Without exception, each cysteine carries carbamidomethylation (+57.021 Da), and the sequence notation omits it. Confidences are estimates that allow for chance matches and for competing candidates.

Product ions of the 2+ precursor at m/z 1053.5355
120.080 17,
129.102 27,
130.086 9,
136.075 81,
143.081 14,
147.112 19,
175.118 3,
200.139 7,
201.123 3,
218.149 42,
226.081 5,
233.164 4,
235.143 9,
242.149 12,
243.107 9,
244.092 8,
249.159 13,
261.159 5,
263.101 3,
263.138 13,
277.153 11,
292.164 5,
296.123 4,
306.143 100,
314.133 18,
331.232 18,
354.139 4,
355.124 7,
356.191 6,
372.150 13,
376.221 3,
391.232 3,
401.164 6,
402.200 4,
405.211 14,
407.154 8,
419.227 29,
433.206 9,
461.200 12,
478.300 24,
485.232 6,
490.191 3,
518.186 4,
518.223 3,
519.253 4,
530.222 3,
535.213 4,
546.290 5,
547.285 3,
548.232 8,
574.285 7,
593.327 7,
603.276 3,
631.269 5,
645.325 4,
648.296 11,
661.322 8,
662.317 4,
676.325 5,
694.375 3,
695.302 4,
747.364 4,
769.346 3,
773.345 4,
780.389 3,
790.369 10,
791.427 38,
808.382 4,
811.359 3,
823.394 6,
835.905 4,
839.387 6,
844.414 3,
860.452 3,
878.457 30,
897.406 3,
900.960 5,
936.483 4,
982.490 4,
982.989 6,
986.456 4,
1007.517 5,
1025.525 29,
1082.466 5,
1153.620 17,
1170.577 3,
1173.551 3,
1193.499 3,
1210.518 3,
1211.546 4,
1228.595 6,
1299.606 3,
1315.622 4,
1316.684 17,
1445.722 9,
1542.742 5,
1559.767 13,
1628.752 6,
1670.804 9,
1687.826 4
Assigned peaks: {"immonium F": 120.080, "y1-H2O": 129.102, "y1-NH3": 130.086, "immonium Y": 136.075, "b1": 143.081, "y1": 147.112, "y2-H2O": 200.139, "y2-NH3": 201.123, "y2": 218.149, "internal NE-H2O": 226.081, "internal FL-CO": 233.164, "internal LQ": 242.149, "internal QN": 243.107, "internal NE": 244.092, "internal YL-CO": 249.159, "internal FL": 261.159, "internal DF": 263.101, "internal YL": 277.153, "internal YK": 292.164, "internal PTD-H2O": 296.123, "b2": 306.143, "internal PTD": 314.133, "y3": 331.232, "internal QNE-H2O": 354.139, "internal LQN": 356.191, "internal QNE": 372.150, "a3": 391.232, "internal SPTD": 401.164, "internal YLQ": 405.211, "internal NEY": 407.154, "b3": 419.227, "internal FSPT": 433.206, "internal PTDF": 461.200, "y4": 478.300, "internal LQNE": 485.232, "internal YLQN": 519.253, "internal QNEY": 535.213, "b4": 547.285, "internal PTDFL": 574.285, "y5": 593.327, "internal PTDFLA": 645.325, "b5": 661.322, "y6": 694.375, "b6-NH3": 773.345, "y13²⁺": 780.389, "b6": 790.369, "y7": 791.427, "y14-NH3²⁺": 835.905, "y14²⁺": 844.414, "y8-H2O": 860.452, "y8": 878.457, "y15²⁺": 900.960, "y16²⁺": 982.490, "y16²⁺+i": 982.989, "y9-H2O": 1007.517, "y9": 1025.525, "y10": 1153.620, "b9": 1228.595, "b10": 1315.622, "y11": 1316.684, "y12": 1445.722, "y13-NH3": 1542.742, "y13": 1559.767, "b13": 1628.752, "y14-NH3": 1670.804, "y14": 1687.826}
Top hit: [+43.0058]-VYLQNEYKFSPTDFLAK
Confidence in the match: 99%
Modifications: carbamylation on the N-terminus; Formula: C99H144N22O29; Theoretical neutral mass: 2105.0470 Da; Precursor error: +4.5 ppm; Bond coverage: 16 of 16; Source protein: Leucine-rich PPR motif-containing protein, mitochondrial (LRPPRC, P42704); Position in protein: 171-187; Taxon: Homo sapiens

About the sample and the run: Sample from Homo sapiens. Recorded for this sample: clinical group: histologically normal; time: fetal; material: testis; extract: basic reversed-phase peptide fractionation; method: basic reversed-phase fractionation, LTQ Orbitrap Elite; fraction: 17. The proteins were cleaved with trypsin. Fragmentation was done with HCD.